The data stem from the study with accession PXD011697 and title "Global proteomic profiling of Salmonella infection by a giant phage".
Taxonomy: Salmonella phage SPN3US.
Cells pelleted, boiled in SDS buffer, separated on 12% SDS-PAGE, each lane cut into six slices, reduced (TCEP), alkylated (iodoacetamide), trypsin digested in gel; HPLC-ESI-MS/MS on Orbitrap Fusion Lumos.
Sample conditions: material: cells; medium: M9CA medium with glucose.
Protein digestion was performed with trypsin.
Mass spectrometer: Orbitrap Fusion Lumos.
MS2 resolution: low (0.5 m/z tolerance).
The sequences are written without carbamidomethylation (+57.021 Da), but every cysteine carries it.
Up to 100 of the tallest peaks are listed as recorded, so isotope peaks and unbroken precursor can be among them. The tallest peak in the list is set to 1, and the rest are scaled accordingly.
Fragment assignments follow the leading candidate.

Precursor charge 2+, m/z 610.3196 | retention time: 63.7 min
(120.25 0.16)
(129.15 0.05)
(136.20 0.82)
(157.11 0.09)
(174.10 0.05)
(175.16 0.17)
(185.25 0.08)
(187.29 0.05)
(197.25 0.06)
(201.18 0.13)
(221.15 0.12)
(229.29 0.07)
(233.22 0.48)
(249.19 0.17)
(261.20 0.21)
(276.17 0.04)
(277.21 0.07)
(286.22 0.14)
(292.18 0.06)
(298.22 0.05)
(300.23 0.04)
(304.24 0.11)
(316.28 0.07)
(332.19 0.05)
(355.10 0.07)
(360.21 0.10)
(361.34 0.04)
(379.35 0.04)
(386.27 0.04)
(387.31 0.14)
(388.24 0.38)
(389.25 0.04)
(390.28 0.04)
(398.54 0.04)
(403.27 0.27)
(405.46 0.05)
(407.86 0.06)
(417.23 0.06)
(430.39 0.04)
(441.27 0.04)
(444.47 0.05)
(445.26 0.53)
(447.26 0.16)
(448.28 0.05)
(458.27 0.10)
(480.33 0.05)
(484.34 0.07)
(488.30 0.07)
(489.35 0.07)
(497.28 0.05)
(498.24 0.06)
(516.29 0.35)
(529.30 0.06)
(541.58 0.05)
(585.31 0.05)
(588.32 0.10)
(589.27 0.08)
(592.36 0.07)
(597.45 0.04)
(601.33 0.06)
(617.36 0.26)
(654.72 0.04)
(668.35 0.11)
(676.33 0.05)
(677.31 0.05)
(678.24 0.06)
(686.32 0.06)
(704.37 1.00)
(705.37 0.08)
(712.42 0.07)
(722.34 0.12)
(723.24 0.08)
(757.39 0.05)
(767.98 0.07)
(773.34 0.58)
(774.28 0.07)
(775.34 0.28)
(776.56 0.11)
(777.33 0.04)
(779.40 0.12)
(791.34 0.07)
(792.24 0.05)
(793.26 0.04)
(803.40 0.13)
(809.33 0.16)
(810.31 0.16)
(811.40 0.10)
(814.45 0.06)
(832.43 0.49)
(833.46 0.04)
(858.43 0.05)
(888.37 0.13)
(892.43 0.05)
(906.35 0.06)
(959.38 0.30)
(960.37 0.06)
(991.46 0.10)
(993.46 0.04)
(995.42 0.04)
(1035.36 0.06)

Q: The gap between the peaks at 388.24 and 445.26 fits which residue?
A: Spacing 57.02 -> glycine (G), residue mass 57.02.

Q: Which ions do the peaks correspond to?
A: [(175.16, "y1+"), (304.24, "y2+"), (403.27, "y3+"), (617.36, "y5+"), (775.34, "y7+"), (832.43, "y8+"), (388.24, "b3+"), (445.26, "b4+"), (157.11, "y1-H2O+"), (286.22, "y2-H2O+"), (386.27, "y3-NH3+"), (757.39, "y7-H2O+"), (814.45, "y8-H2O+"), (585.31, "b6-H2O+"), (686.32, "b7-H2O+"), (197.25, "a2+"), (360.21, "a3+"), (417.23, "a4+"), (488.30, "a5+"), (676.33, "a7+"), (516.29, "b5+ or y4+"), (704.37, "y6+ or b7+"), (136.20, "imm. Y"), (389.25, "b3+ iso1"), (833.46, "y8+ iso1")]

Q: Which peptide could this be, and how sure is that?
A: (pyro)-QLYGASTIVER, probability 99%

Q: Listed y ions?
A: y1, y2, y3, y5, y7 and y8.

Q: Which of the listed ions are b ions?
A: b3 and b4.

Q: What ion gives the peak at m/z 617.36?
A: m/z 617.36 is identified as y5+, representing the last 5 residues (TIVER), charge 1+.